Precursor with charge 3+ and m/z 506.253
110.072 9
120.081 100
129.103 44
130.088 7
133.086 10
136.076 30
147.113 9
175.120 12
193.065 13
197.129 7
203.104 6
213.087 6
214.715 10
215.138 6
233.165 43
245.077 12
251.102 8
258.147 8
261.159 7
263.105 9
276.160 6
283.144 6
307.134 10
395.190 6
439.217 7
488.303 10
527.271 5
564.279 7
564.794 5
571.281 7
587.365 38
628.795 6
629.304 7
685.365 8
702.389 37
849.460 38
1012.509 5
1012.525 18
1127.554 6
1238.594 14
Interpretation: FLEDYFDGNLKR
Confidence: firm
Mods: none
Chemical formula: C70H101N17O21
Explained intensity: 64%
Protein match: Protein disulfide-isomerase A3 (PDIA3, P38657)
Observed mass: 1515.737 Da
Annotation: 120.081: Imm-F, 136.076: Imm-Y, 175.120: y1, 233.165: a2, 245.077: internal-ED, 261.159: b2, 263.105: internal-FD, 564.279: y9^2+, 587.365: y5, 628.795: y10^2+, 685.365: y6-NH3, 702.389: y6, 849.460: y7, 1012.525: y8, 1127.554: y9, 1238.594: y10-H2O

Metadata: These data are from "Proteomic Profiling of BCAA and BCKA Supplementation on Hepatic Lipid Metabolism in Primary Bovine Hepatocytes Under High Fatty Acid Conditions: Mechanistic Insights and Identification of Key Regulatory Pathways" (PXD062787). Origin (species): Bos taurus. Enzymatic digestion was performed using trypsin. Analysis was carried out on Q Exactive.